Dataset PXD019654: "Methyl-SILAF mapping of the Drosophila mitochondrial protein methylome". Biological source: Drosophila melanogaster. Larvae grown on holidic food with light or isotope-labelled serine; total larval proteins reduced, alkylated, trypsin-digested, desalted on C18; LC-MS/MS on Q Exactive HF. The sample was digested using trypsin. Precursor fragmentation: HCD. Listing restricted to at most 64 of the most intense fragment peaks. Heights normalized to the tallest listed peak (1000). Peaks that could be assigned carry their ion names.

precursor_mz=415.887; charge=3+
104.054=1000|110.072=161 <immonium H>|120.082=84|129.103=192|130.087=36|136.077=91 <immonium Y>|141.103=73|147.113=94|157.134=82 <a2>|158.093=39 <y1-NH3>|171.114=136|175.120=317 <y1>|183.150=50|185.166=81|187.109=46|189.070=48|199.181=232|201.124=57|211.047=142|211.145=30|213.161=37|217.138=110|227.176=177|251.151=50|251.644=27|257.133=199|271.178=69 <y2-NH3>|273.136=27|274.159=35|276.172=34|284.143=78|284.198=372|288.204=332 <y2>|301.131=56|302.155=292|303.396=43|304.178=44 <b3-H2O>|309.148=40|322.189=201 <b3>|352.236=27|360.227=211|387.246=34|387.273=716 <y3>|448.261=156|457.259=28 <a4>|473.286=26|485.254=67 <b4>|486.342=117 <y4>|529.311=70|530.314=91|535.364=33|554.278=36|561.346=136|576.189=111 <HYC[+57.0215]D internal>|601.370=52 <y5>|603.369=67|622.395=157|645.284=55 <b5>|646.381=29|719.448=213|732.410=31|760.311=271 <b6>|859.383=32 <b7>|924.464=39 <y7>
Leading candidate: ALHYC[+57.0215]DVVIR
Est. probability: 0.99
Mods: carbamidomethylation on C5
Molecular formula: C55H88N16O15S
Backbone bonds with an ion: 7 of 9
Precursor neutral mass: 1244.639 Da
Termini: one end was not made by the enzyme
Order not shown by the fragments: A1-H3